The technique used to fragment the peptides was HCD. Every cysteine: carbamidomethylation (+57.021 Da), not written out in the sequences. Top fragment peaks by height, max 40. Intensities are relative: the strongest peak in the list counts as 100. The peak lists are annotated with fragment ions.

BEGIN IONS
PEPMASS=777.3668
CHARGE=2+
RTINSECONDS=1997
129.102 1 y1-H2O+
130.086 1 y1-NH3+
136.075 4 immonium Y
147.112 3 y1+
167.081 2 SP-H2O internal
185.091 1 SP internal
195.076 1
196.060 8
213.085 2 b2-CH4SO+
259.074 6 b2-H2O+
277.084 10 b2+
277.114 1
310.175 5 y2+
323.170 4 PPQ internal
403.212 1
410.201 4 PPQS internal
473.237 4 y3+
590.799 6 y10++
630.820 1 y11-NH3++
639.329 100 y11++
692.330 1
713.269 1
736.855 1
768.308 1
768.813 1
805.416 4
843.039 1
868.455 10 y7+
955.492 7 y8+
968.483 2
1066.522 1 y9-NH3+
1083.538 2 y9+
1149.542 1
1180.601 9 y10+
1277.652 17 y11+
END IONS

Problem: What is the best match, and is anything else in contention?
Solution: EM[Oxidation]PPQSPANIYYK
ID confidence: very strong, 99%
Alternative assignments: none

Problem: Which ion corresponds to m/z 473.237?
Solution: m/z 473.237 is assigned as y3+, that is, the last 3 residues (YYK), charge 1+.

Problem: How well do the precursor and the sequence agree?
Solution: The calculated m/z is 777.3689, so the error is -2.7 ppm.

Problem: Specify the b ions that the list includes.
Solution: b2.